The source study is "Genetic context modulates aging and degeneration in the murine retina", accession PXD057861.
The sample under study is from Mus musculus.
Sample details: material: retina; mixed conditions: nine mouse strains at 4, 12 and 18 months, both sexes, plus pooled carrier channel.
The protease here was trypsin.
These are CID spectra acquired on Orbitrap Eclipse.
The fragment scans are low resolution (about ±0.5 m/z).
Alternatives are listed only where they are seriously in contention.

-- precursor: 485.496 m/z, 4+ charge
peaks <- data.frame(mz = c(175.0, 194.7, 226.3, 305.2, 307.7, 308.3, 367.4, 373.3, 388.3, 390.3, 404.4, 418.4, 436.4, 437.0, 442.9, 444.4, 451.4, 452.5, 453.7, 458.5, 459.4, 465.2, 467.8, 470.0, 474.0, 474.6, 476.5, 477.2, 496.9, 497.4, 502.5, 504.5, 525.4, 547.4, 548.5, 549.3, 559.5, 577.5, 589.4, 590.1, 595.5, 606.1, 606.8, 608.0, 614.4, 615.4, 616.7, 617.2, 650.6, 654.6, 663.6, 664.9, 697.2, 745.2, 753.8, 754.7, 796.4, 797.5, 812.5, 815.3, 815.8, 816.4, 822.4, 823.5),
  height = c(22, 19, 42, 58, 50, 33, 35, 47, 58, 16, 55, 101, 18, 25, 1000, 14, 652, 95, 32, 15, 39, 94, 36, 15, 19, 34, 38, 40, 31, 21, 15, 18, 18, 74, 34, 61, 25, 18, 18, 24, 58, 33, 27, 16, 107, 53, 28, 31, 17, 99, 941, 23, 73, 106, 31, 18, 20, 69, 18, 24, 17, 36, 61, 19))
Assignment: (tmtpro)-LEC(cam)DHHGGDYK(tmtpro)
Assignment confidence: 99%
Formula: C71[13C]14H129N19[15N]4O26S
Intensity explained: 69%
Bonds covered: 5 of 10
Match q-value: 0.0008
Marked peaks: y1 at 451.4; y2 at 614.4; y7(2+) at 559.5; y9(3+) at 465.2; b1 at 418.4; b2 at 547.4; b4 at 822.4; b9(2+) at 663.6; b9(3+) at 442.9; b10(2+) at 745.2; b9-H2O(2+) at 654.6; y1 13C at 452.5; b2 13C at 548.5; y2 13C at 615.4; b4 13C at 823.5